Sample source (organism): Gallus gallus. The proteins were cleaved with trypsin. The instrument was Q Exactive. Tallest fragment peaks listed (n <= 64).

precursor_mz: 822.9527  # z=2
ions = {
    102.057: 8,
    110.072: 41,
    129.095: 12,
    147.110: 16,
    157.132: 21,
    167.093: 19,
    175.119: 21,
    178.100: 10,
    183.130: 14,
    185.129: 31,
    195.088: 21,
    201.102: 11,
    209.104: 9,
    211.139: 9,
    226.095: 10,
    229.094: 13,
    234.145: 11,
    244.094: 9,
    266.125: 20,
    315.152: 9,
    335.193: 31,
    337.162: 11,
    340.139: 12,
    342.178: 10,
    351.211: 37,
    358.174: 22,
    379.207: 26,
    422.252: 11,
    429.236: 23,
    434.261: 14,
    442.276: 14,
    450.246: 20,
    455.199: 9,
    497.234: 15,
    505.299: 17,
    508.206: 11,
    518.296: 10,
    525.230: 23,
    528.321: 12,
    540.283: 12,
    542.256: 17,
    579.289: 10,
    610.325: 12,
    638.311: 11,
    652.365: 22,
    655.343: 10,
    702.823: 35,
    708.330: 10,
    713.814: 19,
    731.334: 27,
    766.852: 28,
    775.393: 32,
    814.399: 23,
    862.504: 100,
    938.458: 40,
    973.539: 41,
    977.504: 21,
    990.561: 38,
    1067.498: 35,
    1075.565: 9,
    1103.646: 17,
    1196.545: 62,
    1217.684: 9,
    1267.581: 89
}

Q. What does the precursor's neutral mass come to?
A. The value is 1643.891 Da, the product of (m/z − 1.00728) and 2.

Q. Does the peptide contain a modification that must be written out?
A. Negative.

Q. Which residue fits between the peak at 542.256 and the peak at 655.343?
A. Spacing 113.087 -> leucine or isoleucine (L/I), residue mass 113.084.

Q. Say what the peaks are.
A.
m/z 234.145: y2+ +SK
m/z 335.193: y3+ +T
m/z 434.261: y4+ +V
m/z 505.299: y5+ +A
m/z 652.365: y6+ +F
m/z 862.504: y8+ +PI
m/z 990.561: y9+ +Q
m/z 1103.646: y10+ +I
m/z 1217.684: y11+ +N
m/z 185.129: b2+ +LA
m/z 542.256: b5+ +ENN
m/z 655.343: b6+ +I
m/z 973.539: y9-NH3+
m/z 525.230: b5-NH3+
m/z 638.311: b6-NH3+
m/z 157.132: a2+
m/z 342.178: int. NNI
m/z 528.321: int. PIFAV

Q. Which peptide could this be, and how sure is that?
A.
1. LAENNIQPIFAVTSK - 99%
Probable co-eluting peptide: IAGHAEEYGAETLER (2+), giving y1+ 175.119, b4+ 379.207, b5+ 450.246, y4+ 518.296, b6+ 579.289, b7+ 708.330, y7+ 775.393, y8+ 938.458, y9+ 1067.498, y10+ 1196.545, y11+ 1267.581